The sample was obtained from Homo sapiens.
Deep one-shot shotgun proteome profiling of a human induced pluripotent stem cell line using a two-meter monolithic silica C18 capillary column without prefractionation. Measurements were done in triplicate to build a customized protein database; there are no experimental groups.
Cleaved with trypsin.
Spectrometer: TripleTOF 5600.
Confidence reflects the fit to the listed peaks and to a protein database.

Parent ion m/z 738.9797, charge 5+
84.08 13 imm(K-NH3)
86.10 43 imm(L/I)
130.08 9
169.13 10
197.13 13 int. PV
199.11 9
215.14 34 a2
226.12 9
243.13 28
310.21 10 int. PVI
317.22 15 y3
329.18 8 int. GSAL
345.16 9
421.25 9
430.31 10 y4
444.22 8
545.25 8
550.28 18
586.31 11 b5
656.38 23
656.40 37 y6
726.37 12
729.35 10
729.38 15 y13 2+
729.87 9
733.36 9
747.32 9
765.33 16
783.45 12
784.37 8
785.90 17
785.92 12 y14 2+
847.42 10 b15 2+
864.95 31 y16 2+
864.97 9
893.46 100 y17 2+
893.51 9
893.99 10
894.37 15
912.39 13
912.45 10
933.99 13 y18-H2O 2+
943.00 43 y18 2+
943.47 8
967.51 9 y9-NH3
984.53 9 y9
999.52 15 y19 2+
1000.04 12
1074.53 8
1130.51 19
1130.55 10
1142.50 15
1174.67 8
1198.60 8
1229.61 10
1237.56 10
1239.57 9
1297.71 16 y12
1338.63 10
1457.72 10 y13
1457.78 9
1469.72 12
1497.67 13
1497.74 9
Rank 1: ELLTEFGYKGEETPVIVGSALC(cam)ALEGRDPELGLK [90%]
Modified residues: carbamidomethylation on C22; Mass error: -6.5 ppm; Matched intensity: 50%; Backbone bonds with an ion: 12 of 33; Species: Homo sapiens; Precursor neutral mass: 3689.862 Da